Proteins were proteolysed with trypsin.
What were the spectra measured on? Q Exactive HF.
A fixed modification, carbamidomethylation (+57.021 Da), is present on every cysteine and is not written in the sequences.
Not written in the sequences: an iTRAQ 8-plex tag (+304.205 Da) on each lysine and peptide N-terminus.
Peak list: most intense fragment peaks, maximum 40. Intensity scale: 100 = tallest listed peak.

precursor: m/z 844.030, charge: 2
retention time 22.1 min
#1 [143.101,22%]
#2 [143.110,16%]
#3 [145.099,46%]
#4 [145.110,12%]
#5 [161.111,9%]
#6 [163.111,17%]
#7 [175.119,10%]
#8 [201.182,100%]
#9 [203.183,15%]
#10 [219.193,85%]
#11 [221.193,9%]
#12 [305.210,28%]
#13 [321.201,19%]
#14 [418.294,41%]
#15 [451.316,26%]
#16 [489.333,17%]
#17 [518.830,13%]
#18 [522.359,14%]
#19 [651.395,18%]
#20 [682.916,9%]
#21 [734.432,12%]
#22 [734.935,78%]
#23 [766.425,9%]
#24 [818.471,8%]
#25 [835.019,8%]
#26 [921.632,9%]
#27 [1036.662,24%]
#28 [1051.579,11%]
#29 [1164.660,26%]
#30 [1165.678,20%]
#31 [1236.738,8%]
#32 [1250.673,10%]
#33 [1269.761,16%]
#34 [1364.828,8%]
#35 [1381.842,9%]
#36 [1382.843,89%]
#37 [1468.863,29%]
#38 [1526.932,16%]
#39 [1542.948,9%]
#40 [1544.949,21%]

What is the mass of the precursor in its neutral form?
The m/z less the proton mass (1.00728), all multiplied by 2, is 1686.045 Da.

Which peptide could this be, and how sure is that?
1. LAKDEAK (confidence 0.99)

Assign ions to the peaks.
* 305.210 = whole tag
* 418.294 = b1
* 451.316 = y1
* 489.333 = b2
* 518.830 = b4++
* 522.359 = y2
* 651.395 = y3
* 766.425 = y4
* 835.019 = p-H2O++
* 921.632 = b3
* 1036.662 = b4
* 1236.738 = b6
* 1269.761 = y6